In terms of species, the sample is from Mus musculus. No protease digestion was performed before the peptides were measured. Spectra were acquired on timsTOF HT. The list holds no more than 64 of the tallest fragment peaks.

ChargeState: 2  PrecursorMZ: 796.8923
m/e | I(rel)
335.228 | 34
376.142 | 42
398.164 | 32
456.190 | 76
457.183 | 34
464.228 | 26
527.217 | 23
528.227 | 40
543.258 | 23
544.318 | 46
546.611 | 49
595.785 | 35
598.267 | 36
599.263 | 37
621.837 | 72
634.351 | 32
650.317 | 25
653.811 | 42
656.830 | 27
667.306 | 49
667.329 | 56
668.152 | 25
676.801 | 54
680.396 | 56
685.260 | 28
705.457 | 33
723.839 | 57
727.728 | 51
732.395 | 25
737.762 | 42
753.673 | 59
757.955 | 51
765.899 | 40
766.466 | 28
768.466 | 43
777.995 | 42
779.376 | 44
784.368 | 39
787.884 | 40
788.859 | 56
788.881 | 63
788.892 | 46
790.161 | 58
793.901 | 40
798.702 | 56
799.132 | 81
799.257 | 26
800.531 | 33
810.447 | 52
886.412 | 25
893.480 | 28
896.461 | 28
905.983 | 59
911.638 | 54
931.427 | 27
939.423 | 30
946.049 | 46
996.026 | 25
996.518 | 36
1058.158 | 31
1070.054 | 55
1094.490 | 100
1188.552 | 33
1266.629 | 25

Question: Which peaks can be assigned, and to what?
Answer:
mz,ion
456.19,y5
527.22,y6 +A
598.27,y7 +A
784.37,y9 +SV
931.43,y10 +F
1094.49,y11 +Y
896.46,b7
667.31,y13-H2O^2+
723.84,y14-H2O^2+
787.88,p-H2O^2+

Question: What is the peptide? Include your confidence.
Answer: KLQEYFSVAAGAGDH, confident

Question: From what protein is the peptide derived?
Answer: Inosine triphosphate pyrophosphatase (Itpa, Q9D892), residues 184 to 198.

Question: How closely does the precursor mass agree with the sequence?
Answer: Compared with the calculated m/z (796.8888), the error amounts to +4.4 ppm.

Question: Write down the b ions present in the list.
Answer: b7.

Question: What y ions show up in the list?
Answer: y5, y6, y7, y9, y10 and y11.